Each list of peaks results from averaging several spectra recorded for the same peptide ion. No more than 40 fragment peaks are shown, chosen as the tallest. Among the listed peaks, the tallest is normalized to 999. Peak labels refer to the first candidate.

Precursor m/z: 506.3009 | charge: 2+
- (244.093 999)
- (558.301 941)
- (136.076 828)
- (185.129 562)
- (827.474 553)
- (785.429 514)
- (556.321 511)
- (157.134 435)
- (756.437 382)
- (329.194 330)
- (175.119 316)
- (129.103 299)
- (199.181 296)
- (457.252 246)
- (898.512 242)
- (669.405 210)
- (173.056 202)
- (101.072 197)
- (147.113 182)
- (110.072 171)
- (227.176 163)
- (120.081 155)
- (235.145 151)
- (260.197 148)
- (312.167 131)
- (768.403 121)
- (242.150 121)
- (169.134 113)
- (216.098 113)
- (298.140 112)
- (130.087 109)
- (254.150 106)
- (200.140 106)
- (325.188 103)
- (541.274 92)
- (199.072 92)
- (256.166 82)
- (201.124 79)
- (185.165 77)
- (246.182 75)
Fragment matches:
| m/z | ion |
|---|---|
| 175.119 | y1 |
| 329.194 | y3 |
| 457.252 | y4 |
| 556.321 | y5 |
| 669.405 | y6 |
| 756.437 | y7 |
| 827.474 | y8 |
| 898.512 | y9 |
| 185.129 | b2 |
| 256.166 | b3 |
| 312.167 | y3-NH3 |
| 325.188 | b4-H2O |
| 157.134 | a2 |
| 101.072 | immonium Q |
Candidate sequences:
- LAASLVQPGR 99%
PTMs: none | Elemental formula: C44H78N14O13 | Backbone bonds with an ion: 8 of 9 | Residues whose order the peaks leave open: P8-G9

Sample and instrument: Taxon: Escherichia coli. Dissociation method: HCD.